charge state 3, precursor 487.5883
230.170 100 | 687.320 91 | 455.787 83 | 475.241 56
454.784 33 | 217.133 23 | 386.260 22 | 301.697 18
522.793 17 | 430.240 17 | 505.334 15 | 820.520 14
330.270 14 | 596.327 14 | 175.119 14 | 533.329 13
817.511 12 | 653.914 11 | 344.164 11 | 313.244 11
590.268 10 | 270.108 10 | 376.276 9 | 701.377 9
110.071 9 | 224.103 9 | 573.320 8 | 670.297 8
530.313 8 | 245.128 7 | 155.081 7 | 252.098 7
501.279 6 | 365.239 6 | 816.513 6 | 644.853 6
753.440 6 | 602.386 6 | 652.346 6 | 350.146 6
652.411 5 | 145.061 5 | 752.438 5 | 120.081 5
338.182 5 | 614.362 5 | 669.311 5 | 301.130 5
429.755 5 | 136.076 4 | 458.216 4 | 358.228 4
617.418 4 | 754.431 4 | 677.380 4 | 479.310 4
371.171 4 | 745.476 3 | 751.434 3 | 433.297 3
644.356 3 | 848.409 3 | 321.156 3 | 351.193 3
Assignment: DGPFK[TMT6plex]PDHYR (0.99)
Chemical formula: C64[13C]4H98N17[15N]O18
Calculated monoisotopic mass: 1459.7411 Da
Bonds covered: 8 of 9
Protein's organism: Felis catus
Residues whose order the peaks leave open: D1-G2
Assigned peaks:
y1	175.119
y2	338.182
y3	475.241
y4	590.268
y5	687.320
y5++	344.164
y6++	522.793
y7++	596.327
y8++	644.853
y8+++	430.240
b3	270.108
y2-NH3	321.156
y3-NH3	458.216
y5-H2O	669.311
y5-NH3	670.297
b3-H2O	252.098
a2	145.061
int(PDH)	350.146
int(PFK[TMT6plex])	602.386
imm(H)	110.071
imm(F)	120.081
imm(Y)	136.076
cleaved tag	230.170

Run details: Source organism: Felis catus. Experimental condition: material: kidney medulla. Protein digestion was performed with trypsin. Acquisition was done on Orbitrap Fusion Lumos.